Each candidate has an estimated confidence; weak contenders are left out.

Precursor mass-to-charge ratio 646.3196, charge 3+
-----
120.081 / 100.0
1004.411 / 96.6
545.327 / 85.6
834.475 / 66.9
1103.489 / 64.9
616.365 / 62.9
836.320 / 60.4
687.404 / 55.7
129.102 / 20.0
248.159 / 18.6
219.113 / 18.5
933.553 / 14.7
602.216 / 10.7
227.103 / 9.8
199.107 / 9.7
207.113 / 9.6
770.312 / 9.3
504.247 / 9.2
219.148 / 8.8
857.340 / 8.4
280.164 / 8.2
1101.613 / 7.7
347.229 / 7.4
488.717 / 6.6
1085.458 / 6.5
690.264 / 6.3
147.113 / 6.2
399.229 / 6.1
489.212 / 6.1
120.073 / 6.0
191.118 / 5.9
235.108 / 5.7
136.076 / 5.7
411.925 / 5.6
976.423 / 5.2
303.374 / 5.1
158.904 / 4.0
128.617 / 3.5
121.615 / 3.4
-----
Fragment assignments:
- 147.113: y1
- 248.159: y2
- 347.229: y3
- 545.327: y5
- 616.365: y6
- 687.404: y7
- 834.475: y8
- 933.553: y9
- 1101.613: y11
- 235.108: b2
- 836.320: b7
- 1004.411: b9
- 1103.489: b10
- 129.102: y1-H2O
- 1085.458: b10-H2O
- 207.113: a2
- 976.423: a9
- 191.118: internal-FA-CO
- 199.107: internal-PT
- 219.113: internal-FA
- 120.081: Imm-F
Candidate: FSFDSHDPAVFAAPTVTK
Certainty: confident, 99%
Mods: none | Explained intensity: 86% | Observed mass: 1935.937 Da | Order not fixed by the main ion series: F1-S2, F3-D7, P8-A9, P14-T15

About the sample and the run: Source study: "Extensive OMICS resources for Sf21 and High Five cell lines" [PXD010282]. Species listed for the study: Spodoptera frugiperda and Trichoplusia ni. Digestion: trypsin. Fragment peaks have been charge-reduced to 1+ wherever their charge could be determined.